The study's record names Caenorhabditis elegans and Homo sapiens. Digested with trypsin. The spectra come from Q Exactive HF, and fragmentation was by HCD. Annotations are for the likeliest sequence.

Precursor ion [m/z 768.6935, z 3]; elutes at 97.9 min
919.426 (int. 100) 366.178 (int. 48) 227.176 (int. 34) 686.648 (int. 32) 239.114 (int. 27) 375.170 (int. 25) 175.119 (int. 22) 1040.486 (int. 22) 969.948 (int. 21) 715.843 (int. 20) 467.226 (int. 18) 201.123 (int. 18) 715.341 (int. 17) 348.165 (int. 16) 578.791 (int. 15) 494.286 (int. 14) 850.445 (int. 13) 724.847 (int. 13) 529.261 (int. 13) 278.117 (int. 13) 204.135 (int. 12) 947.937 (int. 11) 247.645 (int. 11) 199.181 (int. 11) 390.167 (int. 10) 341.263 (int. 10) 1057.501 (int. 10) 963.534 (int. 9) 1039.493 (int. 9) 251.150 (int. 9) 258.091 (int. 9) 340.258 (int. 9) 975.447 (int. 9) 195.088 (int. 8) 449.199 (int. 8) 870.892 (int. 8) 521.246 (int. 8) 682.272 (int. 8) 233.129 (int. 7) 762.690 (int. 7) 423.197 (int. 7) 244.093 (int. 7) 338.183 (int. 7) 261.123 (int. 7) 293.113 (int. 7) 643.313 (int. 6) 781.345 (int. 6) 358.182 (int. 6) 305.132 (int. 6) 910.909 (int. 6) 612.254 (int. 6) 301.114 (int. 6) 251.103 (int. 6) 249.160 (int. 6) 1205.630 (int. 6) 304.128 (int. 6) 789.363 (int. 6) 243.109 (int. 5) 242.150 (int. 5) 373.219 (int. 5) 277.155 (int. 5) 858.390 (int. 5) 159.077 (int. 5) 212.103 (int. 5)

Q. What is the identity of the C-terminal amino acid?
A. That is arginine (R).

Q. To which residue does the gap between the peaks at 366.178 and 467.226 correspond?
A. The residue mass of threonine (T) is 101.048, which matches the gap of 101.048.

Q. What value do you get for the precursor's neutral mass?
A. 2303.059 Da, where the mass equals 3 times (m/z − 1.00728).

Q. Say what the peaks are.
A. y1 +R at 175.119, y2 +Y at 338.183, y3 +R at 494.286, y3++ at 247.645, y8 at 1057.501, y8++ at 529.261, y9++ +V at 578.791, y10++ +E at 643.313, y11++ +Y at 724.847, y12++ +E at 789.363, y13++ +Y at 870.892, y14++ +P at 919.426, y15++ +T at 969.948, b3 +DIH at 366.178, b4 +T at 467.226, y8-H2O at 1039.493, y8-NH3 at 1040.486, y11-H2O++ at 715.843, y14-NH3++ at 910.909, b3-H2O at 348.165, a2 at 201.123, prec-H2O+++ at 762.690, internal PY-CO at 233.129, internal HT at 239.114, internal IH at 251.150, internal PY at 261.123, internal YE at 293.113, internal PYE at 390.167, internal PYEYE at 682.272, internal PYEYEV at 781.345

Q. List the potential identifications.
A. DIHTPYEYEVPSTYDRYR, 99%